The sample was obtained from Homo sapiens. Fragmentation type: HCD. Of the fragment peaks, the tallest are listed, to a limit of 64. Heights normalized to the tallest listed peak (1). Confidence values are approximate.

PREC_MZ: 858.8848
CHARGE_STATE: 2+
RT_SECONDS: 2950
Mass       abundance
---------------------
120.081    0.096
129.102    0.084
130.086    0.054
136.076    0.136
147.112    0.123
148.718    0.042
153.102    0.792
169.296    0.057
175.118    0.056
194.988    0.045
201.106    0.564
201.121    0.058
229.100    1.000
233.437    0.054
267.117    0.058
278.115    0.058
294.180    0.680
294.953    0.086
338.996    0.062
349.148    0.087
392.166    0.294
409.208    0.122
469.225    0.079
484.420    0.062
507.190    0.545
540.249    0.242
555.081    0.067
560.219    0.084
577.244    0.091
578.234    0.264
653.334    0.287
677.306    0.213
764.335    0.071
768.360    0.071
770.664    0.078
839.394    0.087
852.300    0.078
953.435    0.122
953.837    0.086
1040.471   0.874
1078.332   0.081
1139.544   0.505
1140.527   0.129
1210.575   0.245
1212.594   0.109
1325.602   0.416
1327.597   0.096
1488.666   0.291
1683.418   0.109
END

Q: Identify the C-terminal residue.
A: K, that is, lysine.

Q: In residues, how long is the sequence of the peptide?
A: 15 residues in total.

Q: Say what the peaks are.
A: 147.112: y1 +K, 294.180: y2 +F, 409.208: y3 +D, 540.249: y4 +M, 653.334: y5 +L, 768.360: y6 +D, 839.394: y7 +A, 953.435: y8 +N, 1040.471: y9 +S, 1139.544: y10 +V, 1210.575: y11 +A, 1325.602: y12 +N(deam), 1488.666: y13 +Y, 229.100: b2 +PM, 392.166: b3 +Y, 507.190: b4 +N(deam), 578.234: b5 +A, 677.306: b6 +V, 764.335: b7 +S, 129.102: y1-H2O, 130.086: y1-NH3, 560.219: b5-H2O, 201.106: a2, 120.081: immonium F, 136.076: immonium Y

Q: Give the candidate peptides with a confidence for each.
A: PMYN(deam)AVSNADLMDFK (0.99)

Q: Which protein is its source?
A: Natriuretic peptides A (NPPA, P01160), residues 27 to 41.

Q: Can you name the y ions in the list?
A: y1, y2, y3, y4, y5, y6, y7, y8, y9, y10, y11, y12 and y13.

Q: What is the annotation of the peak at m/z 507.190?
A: The peak at m/z 507.190 belongs to b4, i.e. the first 4 residues (PMYN), charge 1+.

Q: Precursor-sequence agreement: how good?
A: The error is +0.9 ppm relative to the theoretical m/z of 858.8840.